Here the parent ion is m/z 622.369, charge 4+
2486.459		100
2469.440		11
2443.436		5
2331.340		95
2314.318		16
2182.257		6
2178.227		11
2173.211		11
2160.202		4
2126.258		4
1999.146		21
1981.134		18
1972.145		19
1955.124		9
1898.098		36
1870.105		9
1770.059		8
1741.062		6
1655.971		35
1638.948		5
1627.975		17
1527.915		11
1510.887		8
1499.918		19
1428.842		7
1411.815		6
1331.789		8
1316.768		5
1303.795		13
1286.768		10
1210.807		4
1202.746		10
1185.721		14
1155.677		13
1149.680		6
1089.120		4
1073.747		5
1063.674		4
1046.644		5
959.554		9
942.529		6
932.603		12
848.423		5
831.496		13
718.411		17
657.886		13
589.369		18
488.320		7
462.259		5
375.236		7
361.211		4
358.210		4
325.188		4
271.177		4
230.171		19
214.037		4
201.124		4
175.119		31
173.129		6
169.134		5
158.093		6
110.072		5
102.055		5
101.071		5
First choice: [TMT6plex]-MTLK[TMT6plex]NREPVQLETLSIR
ID confidence: confident
Formula: C103[13C]8H194N28[15N]2O31S
Calculated monoisotopic mass: 2485.4456 Da
Cleavages seen: 14 of 16
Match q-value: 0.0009
Taxon: Homo sapiens
Observed mass: 2485.447 Da
Stretches of unproven order: L3-K4, S15-I16
Annotation: 101.071 is imm(Q); 102.055 is imm(E); 158.093 is y1-NH3; 173.129 is internal-LS-CO; 175.119 is y1; 201.124 is internal-LS; 230.171 is intact tag; 271.177 is y2-NH3; 325.188 is internal-PVQ; 358.210 is y3-NH3; 361.211 is b1; 375.236 is y3; 462.259 is b2; 488.320 is y4; 589.369 is y5; 657.886 is b7-NH3 2+; 718.411 is y6; 831.496 is y7; 932.603 is b4; 942.529 is y8-NH3; 959.554 is y8; 1046.644 is b5; 1155.677 is y10; 1185.721 is b6-NH3; 1202.746 is b6; 1303.795 is a7; 1331.789 is b7; 1411.815 is b8-NH3; 1428.842 is b8; 1499.918 is a9; 1510.887 is b9-NH3; 1527.915 is b9; 1627.975 is a10; 1638.948 is b10-NH3; 1655.971 is b10; 1870.105 is a12; 1898.098 is b12; 1981.134 is b13-H2O; 1999.146 is b13; 2126.258 is y16; 2486.459 is precursor

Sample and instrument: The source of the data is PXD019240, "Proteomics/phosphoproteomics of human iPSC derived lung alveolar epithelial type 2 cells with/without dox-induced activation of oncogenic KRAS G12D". Biological source: Homo sapiens. The sample: strain: iPSC line with NKX2-1 GFP and SFTPC tdTomato reporters; material: iPSC-derived alveolar epithelial type 2 cells; genotype: doxycycline-inducible KRAS G12D in AAVS1; extract: whole proteome; tmt mix: doxycycline vs vehicle. Peptides were generated by digestion with trypsin. Measurements were performed with Q Exactive HF-X as the instrument. Fragment peaks have been charge-reduced to 1+ wherever their charge could be determined.